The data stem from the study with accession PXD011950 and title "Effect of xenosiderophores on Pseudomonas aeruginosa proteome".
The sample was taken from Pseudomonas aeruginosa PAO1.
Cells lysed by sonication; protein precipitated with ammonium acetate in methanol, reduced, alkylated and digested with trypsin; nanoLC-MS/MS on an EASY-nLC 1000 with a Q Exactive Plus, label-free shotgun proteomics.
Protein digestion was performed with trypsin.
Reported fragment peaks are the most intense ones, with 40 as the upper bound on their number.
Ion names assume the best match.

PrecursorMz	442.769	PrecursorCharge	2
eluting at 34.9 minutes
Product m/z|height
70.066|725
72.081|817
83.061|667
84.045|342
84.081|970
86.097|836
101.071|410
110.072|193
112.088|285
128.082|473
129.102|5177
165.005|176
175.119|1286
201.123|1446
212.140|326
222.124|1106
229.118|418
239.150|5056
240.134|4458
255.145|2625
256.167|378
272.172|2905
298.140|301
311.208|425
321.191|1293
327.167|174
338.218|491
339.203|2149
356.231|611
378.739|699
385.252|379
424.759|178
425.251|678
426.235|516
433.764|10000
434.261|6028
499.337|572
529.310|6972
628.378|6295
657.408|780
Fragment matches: y1 +R = 175.119; y2 +P = 272.172; y3 +I = 385.252; y5 +SG = 529.310; y6 +V = 628.378; y7(2+) +K = 378.739; b3 +QKV = 356.231; y2-17 = 255.145; b2-18 = 239.150; b2-17 = 240.134; b3-18 = 338.218; b3-17 = 339.203; b4-18 = 425.251; b4-17 = 426.235; a1 = 101.071; precursor-18(2+) = 433.764; precursor-17(2+) = 434.261; immonium P = 70.066; immonium V = 72.081; immonium Q-17 = 84.045; immonium K-17 = 84.081; immonium L/I = 86.097; immonium R-17 = 112.088
Peptide matches:
  QKVSGIPR: firm, 99%
Modifications: none
Elemental formula: C38H69N13O11
Intensity explained: 80%
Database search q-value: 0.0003
Protein match: L-ornithine N(5)-monooxygenase (pvdA, Q51548)
Precursor neutral mass: 883.523 Da
Stretches of unproven order: S4-G5